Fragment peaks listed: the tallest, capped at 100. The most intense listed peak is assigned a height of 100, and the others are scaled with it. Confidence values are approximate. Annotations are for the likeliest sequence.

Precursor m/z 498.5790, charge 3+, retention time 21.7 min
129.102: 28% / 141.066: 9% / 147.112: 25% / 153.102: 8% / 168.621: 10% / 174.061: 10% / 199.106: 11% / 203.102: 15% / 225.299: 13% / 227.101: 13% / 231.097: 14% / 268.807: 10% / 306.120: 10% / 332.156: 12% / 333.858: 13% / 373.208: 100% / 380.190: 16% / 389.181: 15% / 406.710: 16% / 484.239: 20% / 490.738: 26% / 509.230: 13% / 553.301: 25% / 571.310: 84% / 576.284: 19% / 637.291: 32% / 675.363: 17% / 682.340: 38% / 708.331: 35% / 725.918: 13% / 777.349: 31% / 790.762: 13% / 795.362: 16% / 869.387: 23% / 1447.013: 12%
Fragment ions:
ion	m/z
y(1) +K	147.11
y(3) +PE	373.21
y(5) +PT	571.31
b(3) +LEH	380.19
b(4) +E	509.23
b(5) +Q	637.29
b(6) +A	708.33
b(7) +S	795.36
y(1)-H2O	129.10
y(5)-H2O	553.30
y(6)-NH3	682.34
y(9)-H2O^2	484.24
b(7)-H2O	777.35
b(7)-H2O^2	389.18
int(PT)	199.11
int(PE)	227.10
Interpretation: LEHEQASQPTPEK - 99%
Molecular formula: C63H100N18O24
Monoisotopic mass: 1492.7158 Da
Error: -0.4 ppm
Bond coverage: 8 of 12
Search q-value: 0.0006
Residues the ladder does not order: L1-H3, P9-T10, P11-E12

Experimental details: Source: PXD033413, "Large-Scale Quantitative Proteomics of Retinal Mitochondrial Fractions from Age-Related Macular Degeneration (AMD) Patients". The sample was obtained from Homo sapiens. Sample conditions: material: retinal pigment epithelium, organelle-enriched fraction; clinical group: early AMD (Minnesota Grading System stage 2). Cleaved with trypsin. Instrument of acquisition: Orbitrap Fusion Lumos.